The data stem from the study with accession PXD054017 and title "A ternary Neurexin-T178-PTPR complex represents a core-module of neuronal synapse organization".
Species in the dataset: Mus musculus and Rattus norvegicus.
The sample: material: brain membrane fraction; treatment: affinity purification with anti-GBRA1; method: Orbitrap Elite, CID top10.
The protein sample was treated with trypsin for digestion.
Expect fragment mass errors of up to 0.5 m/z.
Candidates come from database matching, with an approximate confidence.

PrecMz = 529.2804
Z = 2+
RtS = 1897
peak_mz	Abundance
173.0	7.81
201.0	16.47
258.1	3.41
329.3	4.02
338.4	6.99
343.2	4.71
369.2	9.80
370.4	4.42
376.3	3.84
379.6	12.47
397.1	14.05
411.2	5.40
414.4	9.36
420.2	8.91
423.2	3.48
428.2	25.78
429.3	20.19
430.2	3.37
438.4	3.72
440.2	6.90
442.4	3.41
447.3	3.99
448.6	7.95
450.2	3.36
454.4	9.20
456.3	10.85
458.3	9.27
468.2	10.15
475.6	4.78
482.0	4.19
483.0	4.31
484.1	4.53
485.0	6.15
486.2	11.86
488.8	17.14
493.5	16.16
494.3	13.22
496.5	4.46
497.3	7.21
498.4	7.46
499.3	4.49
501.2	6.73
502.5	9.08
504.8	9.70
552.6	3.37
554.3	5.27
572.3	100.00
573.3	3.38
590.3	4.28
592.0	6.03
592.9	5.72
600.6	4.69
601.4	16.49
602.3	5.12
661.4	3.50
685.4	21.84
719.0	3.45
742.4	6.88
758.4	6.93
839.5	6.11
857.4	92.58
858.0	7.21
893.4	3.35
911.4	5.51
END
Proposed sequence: AEN(+0.98)GLGSPAIK
Posterior probability: 99%
Chemical formula: C45H76N12O17
Share of listed intensity explained: 51%
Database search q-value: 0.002
Observed mass: 1056.546 Da
Assignments:
y4	428.2
y5++	258.1
y6	572.3
y7	685.4
y7++	343.2
y8	742.4
y9	857.4
b2	201.0
b5	486.2
b10	911.4
y4-NH3	411.2
y5-H2O	497.3
y6-H2O	554.3
y9-H2O	839.5
y9-H2O++	420.2
b5-H2O	468.2
b10-H2O	893.4
a2	173.0
y6 iso1	573.3